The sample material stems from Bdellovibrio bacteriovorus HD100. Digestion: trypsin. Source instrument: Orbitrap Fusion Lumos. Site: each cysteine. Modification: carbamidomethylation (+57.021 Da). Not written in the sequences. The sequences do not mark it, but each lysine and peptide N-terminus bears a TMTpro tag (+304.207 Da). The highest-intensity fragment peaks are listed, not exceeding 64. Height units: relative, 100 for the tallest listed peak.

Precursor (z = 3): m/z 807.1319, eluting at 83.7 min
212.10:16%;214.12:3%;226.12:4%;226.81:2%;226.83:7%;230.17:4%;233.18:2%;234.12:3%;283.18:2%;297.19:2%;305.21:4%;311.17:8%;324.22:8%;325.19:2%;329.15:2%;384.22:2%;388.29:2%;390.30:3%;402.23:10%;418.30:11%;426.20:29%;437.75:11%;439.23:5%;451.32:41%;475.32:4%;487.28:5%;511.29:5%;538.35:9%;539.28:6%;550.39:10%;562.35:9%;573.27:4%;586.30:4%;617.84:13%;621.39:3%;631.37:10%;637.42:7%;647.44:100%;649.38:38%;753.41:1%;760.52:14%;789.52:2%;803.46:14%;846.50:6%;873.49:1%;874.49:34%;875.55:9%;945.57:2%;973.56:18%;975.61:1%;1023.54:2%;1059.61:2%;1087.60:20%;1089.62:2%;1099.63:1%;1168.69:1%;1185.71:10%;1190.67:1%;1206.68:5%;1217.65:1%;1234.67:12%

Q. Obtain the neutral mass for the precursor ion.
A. Multiplying (m/z − 1.00728) by 3 gives a neutral mass of 2418.374 Da.

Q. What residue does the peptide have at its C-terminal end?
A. Lysine, written K.

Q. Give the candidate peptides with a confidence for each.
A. IGSSPGAVNFPNVDLPVK (confident)

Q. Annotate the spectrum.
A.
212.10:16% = int(PN);214.12:3% = int(VN);226.12:4% = int(PGA);226.81:2% = n/a;226.83:7% = n/a;230.17:4% = n/a;233.18:2% = n/a;234.12:3% = n/a;283.18:2% = n/a;297.19:2% = n/a;305.21:4% = tag ion;311.17:8% = int(PNV);324.22:8% = y(3)++;325.19:2% = int(PGAV);329.15:2% = int(NVD);384.22:2% = n/a;388.29:2% = n/a;390.30:3% = a(1)+;402.23:10% = n/a;418.30:11% = b(1)+;426.20:29% = int(PNVD);437.75:11% = n/a;439.23:5% = int(PGAVN);451.32:41% = y(1)+;475.32:4% = b(2)+;487.28:5% = n/a;511.29:5% = n/a;538.35:9% = n/a;539.28:6% = int(PNVDL);550.39:10% = y(2)+;562.35:9% = b(3)+;573.27:4% = n/a;586.30:4% = int(PGAVNF);617.84:13% = n/a;621.39:3% = a(4)+;631.37:10% = b(4)-H2O+;637.42:7% = n/a;647.44:100% = y(3)+;649.38:38% = b(4)+;753.41:1% = n/a;760.52:14% = y(4)+;789.52:2% = n/a;803.46:14% = b(6)+;846.50:6% = a(7)+;873.49:1% = n/a;874.49:34% = b(7)+;875.55:9% = y(5)+;945.57:2% = a(8)+;973.56:18% = b(8)+;975.61:1% = n/a;1023.54:2% = n/a;1059.61:2% = a(9)+;1087.60:20% = b(9)+;1089.62:2% = n/a;1099.63:1% = n/a;1168.69:1% = y(8)-NH3+;1185.71:10% = y(8)+;1190.67:1% = n/a;1206.68:5% = a(10)+;1217.65:1% = b(10)-NH3+;1234.67:12% = b(10)+

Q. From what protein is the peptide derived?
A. D-3-phosphoglycerate dehydrogenase (serA, Q6MJ91), residues 310 to 327.

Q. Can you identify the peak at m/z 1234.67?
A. The ion observed at m/z 1234.67 is b(10)+. It represents the first 10 residues (IGSSPGAVNF), charge 1+.

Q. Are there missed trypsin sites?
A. There are none.